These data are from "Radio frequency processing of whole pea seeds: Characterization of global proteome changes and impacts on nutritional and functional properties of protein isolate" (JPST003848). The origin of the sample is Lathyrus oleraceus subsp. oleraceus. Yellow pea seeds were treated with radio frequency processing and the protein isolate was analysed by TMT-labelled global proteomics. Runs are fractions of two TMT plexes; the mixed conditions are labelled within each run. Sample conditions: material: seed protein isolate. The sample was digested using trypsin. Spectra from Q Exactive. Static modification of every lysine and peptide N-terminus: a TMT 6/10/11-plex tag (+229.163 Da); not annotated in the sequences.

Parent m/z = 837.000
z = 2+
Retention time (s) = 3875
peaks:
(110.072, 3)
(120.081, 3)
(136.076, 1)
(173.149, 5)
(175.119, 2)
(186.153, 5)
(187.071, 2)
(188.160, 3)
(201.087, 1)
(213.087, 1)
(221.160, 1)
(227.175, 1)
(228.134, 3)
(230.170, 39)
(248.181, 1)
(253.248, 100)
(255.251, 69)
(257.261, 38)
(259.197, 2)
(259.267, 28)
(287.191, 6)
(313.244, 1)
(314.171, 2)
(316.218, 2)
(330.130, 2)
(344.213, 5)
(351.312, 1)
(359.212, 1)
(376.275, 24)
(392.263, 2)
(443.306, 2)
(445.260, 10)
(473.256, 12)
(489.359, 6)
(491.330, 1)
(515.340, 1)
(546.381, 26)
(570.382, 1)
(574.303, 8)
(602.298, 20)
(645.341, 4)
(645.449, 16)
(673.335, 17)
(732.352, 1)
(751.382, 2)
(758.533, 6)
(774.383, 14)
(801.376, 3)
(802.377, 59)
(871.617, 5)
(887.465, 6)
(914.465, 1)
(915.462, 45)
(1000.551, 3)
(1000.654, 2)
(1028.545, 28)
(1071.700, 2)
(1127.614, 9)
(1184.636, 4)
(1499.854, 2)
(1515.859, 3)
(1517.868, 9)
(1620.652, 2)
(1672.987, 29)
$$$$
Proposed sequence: GGEEAELLVGLK
P(correct): 99%
Alternatives: n/a
Elemental formula: C69[13C]8H131N15[15N]2O23; Calculated monoisotopic mass: 1671.9813 Da; Share of listed intensity explained: 59%; Backbone bonds with an ion: 11 of 11; Precursor neutral mass: 1671.985 Da
Peak labels: y1 (376.275), y2 (489.359), y3 (546.381), y4 (645.449), y5 (758.533), y6 (871.617), y7 (1000.654), y8 (1071.700), b1 (287.191), b2 (344.213), b3 (473.256), b4 (602.298), b5 (673.335), b6 (802.377), b7 (915.462), b8 (1028.545), b9 (1127.614), b10 (1184.636), a1 (259.197), a2 (316.218), a3 (445.260), a4 (574.303), a5 (645.341), a6 (774.383), a7 (887.465), a8 (1000.551), precursor (1672.987), GE internal (187.071), EA internal (201.087), LL internal (227.175), AEL internal (314.171), EEA internal (330.130), whole tag (230.170)